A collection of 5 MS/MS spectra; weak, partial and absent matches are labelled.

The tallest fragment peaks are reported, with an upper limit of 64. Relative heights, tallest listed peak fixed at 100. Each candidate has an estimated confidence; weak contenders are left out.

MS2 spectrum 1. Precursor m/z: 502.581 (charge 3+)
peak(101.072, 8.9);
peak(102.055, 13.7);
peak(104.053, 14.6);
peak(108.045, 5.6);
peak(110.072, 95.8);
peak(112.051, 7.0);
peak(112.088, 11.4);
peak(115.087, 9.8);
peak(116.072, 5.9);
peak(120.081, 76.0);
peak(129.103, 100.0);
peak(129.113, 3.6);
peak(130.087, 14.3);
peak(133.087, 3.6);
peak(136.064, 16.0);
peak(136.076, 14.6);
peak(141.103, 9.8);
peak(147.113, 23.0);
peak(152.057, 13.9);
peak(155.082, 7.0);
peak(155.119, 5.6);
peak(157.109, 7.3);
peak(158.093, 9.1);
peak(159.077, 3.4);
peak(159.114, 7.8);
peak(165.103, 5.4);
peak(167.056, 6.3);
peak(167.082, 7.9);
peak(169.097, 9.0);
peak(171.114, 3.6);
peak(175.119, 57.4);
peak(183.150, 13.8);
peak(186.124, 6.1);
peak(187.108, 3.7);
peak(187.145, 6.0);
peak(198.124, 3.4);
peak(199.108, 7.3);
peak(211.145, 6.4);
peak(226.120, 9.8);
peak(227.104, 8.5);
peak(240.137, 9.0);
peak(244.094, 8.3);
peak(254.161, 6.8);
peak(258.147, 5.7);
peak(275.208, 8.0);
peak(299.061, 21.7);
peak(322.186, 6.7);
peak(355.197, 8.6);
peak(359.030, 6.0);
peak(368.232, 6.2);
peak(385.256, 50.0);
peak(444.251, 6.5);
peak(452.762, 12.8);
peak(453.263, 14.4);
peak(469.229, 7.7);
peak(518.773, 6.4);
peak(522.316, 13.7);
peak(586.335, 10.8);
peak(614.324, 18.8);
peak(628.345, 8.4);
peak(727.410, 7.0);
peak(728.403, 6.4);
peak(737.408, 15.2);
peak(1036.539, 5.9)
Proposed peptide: KGSVMS(+79.97)VGSAHPLR
Conf.: 0.90
Modified residues: phosphorylation on S6
Theoretical neutral mass: 1504.7221 Da
From protein: TAFII28-like protein domain-containing protein (NCU07775, Q1K687)
Location: 48-61
Protein's organism: Neurospora crassa
Fragment ions:
| m/z | ion |
|---|---|
| 104.053 | Imm-M |
| 110.072 | Imm-H |
| 112.088 | Imm-R-NH3 |
| 129.113 | Imm-R |
| 157.109 | y1-H2O+ |
| 158.093 | y1-NH3+ |
| 169.097 | b2-NH3+ |
| 175.119 | y1+ |
| 186.124 | b2+ |
| 355.197 | b4-NH3+ |
| 368.232 | y3-NH3+ |
| 385.256 | y3+ |
| 518.773 | y10-H3PO4++ |
| 522.316 | y4+ |
| 737.408 | y7+ |
| 1036.539 | y10-H3PO4+ |

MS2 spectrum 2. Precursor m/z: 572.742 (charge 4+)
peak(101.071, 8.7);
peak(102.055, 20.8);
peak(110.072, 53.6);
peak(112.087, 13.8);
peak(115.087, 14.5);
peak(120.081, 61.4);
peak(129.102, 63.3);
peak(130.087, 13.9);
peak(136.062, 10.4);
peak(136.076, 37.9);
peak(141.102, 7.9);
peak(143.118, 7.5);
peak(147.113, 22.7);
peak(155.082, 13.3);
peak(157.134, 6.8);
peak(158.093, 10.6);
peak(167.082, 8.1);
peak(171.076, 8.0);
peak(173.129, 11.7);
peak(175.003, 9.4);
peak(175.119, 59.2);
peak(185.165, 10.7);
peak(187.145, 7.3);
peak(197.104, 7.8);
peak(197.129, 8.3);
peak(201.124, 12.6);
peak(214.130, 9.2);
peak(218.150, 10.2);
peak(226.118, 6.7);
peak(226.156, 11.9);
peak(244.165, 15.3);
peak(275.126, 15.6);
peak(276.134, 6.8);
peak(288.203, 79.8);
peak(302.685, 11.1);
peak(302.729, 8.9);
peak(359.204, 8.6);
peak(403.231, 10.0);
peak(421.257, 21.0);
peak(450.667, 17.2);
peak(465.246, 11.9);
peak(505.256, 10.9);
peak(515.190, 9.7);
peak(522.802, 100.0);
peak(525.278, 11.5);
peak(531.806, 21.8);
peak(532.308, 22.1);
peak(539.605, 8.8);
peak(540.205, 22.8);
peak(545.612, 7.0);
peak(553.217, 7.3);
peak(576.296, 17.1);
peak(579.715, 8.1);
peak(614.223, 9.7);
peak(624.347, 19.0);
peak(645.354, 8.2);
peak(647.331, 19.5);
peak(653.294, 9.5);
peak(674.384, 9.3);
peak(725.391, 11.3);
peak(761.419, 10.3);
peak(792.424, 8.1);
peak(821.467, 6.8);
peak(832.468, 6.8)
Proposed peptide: HHYDYS(+79.97)DEESLASTGIDIR
Conf.: 0.98
Modified residues: phosphorylation on S6
Theoretical neutral mass: 2286.9430 Da
From protein: Uncharacterized protein (NCU02972, Q1K949)
Location: 8-26
Protein's organism: Neurospora crassa
Fragment ions:
| m/z | ion |
|---|---|
| 102.055 | Imm-E |
| 110.072 | Imm-H |
| 112.087 | Imm-R-NH3 |
| 136.076 | Imm-Y |
| 158.093 | y1-NH3+ |
| 175.119 | y1+ |
| 275.126 | b2+ |
| 288.203 | y2+ |
| 403.231 | y3+ |
| 450.667 | b7-H3PO4++ |
| 515.190 | b8-H3PO4++ |
| 553.217 | b4+ |
| 579.715 | b9-H3PO4++ |
| 674.384 | y6+ |
| 761.419 | y7+ |

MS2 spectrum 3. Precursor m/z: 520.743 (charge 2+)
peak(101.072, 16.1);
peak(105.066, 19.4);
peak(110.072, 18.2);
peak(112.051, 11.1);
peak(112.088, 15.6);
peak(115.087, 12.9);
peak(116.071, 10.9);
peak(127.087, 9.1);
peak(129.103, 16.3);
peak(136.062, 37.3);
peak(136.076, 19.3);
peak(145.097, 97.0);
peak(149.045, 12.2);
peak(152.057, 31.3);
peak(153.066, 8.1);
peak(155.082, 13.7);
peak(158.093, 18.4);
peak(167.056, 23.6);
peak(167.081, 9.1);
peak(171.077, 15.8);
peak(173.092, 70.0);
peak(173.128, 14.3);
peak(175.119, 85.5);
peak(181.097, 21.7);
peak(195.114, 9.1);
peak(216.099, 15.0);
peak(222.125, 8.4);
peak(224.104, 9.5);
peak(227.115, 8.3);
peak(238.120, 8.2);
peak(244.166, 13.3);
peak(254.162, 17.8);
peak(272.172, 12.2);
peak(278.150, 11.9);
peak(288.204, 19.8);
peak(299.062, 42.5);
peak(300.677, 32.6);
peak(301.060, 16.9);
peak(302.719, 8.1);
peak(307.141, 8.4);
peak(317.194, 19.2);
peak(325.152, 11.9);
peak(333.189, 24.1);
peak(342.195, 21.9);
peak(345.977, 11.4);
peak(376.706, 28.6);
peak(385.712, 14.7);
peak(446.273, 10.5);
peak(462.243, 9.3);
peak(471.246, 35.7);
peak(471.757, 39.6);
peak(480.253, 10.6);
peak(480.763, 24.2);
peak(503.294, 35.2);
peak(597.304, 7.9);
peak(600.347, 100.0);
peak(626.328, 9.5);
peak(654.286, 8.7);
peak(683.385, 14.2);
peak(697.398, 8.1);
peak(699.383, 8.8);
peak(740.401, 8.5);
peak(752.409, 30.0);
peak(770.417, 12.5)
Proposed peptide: TAST(+79.97)PGLSAR
Conf.: 0.98
Modified residues: phosphorylation on T4
Theoretical neutral mass: 1039.4699 Da
From protein: Nitrogen catabolic enzyme regulatory protein (nit-2, P19212)
Location: 672-681
Protein's organism: Neurospora crassa
Fragment ions:
| m/z | ion |
|---|---|
| 112.088 | Imm-R-NH3 |
| 145.097 | a2+ |
| 155.082 | b2-H2O+ |
| 158.093 | y1-NH3+ |
| 173.092 | b2+ |
| 175.119 | y1+ |
| 300.677 | y6++ |
| 333.189 | y3+ |
| 342.195 | y7-H3PO4++ |
| 385.712 | y8-H3PO4++ |
| 446.273 | y4+ |
| 471.757 | p-H3PO4++ |
| 503.294 | y5+ |
| 600.347 | y6+ |
| 683.385 | y7-H3PO4+ |
| 770.417 | y8-H3PO4+ |

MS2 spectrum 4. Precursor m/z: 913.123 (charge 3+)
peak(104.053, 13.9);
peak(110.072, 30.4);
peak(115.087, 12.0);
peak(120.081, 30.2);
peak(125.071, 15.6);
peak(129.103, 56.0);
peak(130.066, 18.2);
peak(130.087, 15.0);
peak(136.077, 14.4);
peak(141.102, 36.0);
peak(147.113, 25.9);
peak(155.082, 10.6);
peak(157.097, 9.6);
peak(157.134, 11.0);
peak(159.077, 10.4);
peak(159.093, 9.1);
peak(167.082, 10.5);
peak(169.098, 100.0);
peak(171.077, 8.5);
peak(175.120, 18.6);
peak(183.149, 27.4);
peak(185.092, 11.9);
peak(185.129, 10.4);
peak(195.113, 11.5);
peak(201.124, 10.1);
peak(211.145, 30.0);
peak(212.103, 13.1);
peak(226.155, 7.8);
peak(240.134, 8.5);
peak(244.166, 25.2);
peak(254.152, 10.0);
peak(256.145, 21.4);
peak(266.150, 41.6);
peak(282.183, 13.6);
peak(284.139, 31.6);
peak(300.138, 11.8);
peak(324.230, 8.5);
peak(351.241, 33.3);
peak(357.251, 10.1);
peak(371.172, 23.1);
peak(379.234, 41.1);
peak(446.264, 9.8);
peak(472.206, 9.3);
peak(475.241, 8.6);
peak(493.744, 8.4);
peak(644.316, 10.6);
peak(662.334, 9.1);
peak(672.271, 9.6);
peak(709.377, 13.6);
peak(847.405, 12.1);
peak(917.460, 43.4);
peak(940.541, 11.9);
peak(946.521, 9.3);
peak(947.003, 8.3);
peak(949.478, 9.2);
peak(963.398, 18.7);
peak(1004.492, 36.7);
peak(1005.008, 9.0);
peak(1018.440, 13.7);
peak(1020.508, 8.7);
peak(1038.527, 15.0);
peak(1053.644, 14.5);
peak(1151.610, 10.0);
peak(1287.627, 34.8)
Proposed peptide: KLSIS(+79.97)SIASALPAMPWSPSATDEAVK
Conf.: 0.30
Not ruled out: KLS(+79.97)ISSIASALPAMPWSPSATDEAVK, probability 0.30; KLSISS(+79.97)IASALPAMPWSPSATDEAVK, probability 0.25
Too few site-determining ions to place the modification firmly.
From protein: GTPase-activating protein GYP5 (NCU08499, Q7RUP0)
Location: 202-227
Protein's organism: Neurospora crassa
Fragment ions under the best match:
| m/z | ion |
|---|---|
| 104.053 | Imm-M |
| 129.103 | y1-H2O+ |
| 130.087 | y1-NH3+ |
| 147.113 | y1+ |
| 159.093 | Imm-W |
| 282.183 | internal ALP |
| 300.138 | internal PAM |
| 371.172 | internal PWS |
| 446.264 | y4+ |
| 472.206 | internal PSATD |
| 475.241 | b9-H2O++ |
| 493.744 | y10-H2O++ |
| 644.316 | y12++ |
| 662.334 | y6+ |
| 917.460 | y9+ |
| 940.541 | b10-H3PO4+ |
| 949.478 | b9-H2O+ |
| 1004.492 | y10+ |
| 1020.508 | b10-H2O+ |
| 1038.527 | b10+ |
| 1151.610 | b11+ |
| 1287.627 | y12+ |

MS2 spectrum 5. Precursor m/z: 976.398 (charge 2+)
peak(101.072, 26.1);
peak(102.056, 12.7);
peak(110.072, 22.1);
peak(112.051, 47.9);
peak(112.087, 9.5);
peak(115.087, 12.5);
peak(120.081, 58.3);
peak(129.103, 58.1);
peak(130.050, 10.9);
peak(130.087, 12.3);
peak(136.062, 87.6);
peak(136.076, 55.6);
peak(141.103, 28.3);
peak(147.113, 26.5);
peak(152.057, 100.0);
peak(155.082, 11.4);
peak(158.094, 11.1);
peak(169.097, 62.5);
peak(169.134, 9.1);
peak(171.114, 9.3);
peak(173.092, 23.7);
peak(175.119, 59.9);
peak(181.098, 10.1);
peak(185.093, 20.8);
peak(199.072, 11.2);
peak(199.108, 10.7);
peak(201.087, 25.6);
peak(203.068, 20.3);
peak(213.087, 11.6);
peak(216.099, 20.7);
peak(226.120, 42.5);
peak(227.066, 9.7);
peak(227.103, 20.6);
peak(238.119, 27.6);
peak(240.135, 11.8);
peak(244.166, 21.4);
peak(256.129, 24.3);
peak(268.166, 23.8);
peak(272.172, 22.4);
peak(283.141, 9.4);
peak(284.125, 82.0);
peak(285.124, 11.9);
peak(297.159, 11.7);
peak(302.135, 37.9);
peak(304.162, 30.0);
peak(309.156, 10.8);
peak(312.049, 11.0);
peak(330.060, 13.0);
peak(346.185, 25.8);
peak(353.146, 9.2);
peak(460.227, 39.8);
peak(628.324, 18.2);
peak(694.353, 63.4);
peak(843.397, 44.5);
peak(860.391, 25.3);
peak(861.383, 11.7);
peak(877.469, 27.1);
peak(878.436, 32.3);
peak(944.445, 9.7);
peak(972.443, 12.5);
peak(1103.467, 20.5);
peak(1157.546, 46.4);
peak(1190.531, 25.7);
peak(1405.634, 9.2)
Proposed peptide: DSVFSQSMESQS(+79.97)VNGGGR
Conf.: 0.80
Not ruled out: DSVFSQSMES(+79.97)QSVNGGGR, probability 0.15
Too few site-determining ions to place the modification firmly.
From protein: Carnitine acetyl transferase (NCU01611, Q1K558)
Location: 569-586
Protein's organism: Neurospora crassa
Fragment ions under the best match:
| m/z | ion |
|---|---|
| 101.072 | Imm-Q |
| 102.056 | Imm-E |
| 112.087 | Imm-R-NH3 |
| 120.081 | Imm-F |
| 158.094 | y1-NH3+ |
| 175.119 | y1+ |
| 203.068 | b2+ |
| 284.125 | b3-H2O+ |
| 302.135 | b3+ |
| 346.185 | y4+ |
| 460.227 | y5+ |
| 972.443 | y10-H3PO4+ |
| 1190.531 | y12-H3PO4+ |

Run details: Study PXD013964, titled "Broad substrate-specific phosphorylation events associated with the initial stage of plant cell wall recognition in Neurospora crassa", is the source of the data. Origin (species): Neurospora crassa. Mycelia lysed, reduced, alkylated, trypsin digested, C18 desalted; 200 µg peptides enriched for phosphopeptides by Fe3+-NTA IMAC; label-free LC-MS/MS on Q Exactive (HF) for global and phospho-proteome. Enzymatic digestion was performed using trypsin.